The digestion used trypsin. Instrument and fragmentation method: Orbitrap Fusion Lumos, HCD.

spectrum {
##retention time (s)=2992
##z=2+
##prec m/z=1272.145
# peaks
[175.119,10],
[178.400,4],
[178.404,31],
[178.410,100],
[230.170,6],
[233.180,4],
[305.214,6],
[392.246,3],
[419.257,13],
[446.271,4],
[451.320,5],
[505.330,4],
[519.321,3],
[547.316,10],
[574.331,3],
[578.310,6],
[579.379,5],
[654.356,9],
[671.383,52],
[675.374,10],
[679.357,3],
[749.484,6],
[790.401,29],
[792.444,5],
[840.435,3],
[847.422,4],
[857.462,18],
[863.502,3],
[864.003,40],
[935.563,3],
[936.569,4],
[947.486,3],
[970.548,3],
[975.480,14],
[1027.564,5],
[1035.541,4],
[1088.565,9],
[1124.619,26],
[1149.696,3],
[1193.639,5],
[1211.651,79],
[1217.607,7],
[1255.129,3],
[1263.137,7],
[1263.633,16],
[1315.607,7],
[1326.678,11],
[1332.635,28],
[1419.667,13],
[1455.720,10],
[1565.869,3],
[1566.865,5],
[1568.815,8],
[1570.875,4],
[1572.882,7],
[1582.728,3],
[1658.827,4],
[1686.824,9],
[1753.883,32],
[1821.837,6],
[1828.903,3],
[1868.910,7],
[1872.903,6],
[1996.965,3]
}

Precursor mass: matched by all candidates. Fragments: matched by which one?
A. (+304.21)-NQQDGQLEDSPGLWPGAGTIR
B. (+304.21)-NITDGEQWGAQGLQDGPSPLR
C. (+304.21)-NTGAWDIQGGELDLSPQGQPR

Candidate A: (+304.21)-NQQDGQLEDSPGLWPGAGTIR. Matched b and y fragment ions: 27 for A, 2 for B and 2 for C.

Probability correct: 99%
Identified fragments:
175.119 y_1
446.271 y_4
574.331 y_6
671.383 y_7
857.462 y_8
970.548 y_9
1027.564 y_10
1124.619 y_11
1211.651 y_12
1326.678 y_13
1455.720 y_14
1568.815 y_15
1753.883 y_17
1868.910 y_18
1996.965 y_19
419.257 b_1
547.316 b_2
675.374 b_3
790.401 b_4
847.422 b_5
975.480 b_6
1088.565 b_7
1217.607 b_8
1332.635 b_9
1419.667 b_10
1686.824 b_13
1872.903 b_14
654.356 y_7-NH3
840.435 y_8-NH3
1193.639 y_12-H2O
1315.607 b_9-NH3
519.321 a_2
947.486 a_6
1658.827 a_13
1263.137 prec-H2O²⁺
1263.633 prec-NH3²⁺
305.214 tag ion